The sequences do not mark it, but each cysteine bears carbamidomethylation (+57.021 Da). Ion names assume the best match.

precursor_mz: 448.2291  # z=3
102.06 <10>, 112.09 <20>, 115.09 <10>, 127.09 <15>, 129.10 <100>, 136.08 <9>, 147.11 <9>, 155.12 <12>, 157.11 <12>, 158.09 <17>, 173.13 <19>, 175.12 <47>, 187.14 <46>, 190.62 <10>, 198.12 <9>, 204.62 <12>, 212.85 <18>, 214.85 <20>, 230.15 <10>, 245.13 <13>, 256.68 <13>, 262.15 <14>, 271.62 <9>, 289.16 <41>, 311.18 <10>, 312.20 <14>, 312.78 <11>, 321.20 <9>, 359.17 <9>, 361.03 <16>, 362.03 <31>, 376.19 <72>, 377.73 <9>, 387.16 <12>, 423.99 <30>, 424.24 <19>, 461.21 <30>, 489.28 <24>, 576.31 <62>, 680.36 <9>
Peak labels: 102.06 imm(E), 112.09 imm(R-17), 157.11 y1-18, 158.09 y1-17, 175.12 y1, 230.15 b2, 245.13 y2-17, 262.15 y2, 359.17 y3-17, 376.19 y3, 489.28 y4, 576.31 y5
Interpretation: TKKS(ph)LESINSR 95%
Mods: phosphorylation on S4
Elemental formula: C52H96N17O22P
Calculated monoisotopic mass: 1341.6653 Da
Precursor mass error: +0.1 ppm
Matched intensity: 36%
Cleavages seen: 6 of 10
Residues whose order the peaks leave open: T1-K2, K3-E6

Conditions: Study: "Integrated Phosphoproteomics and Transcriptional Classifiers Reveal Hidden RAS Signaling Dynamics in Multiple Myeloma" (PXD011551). The sample originates from Homo sapiens. Conditions of this sample: health: multiple myeloma; strain: AMO-1; extract: phosphopeptide enrichment (Fe3+-IMAC). The protein sample was treated with trypsin for digestion. Fragmentation by HCD; spectra measured on Q Exactive Plus.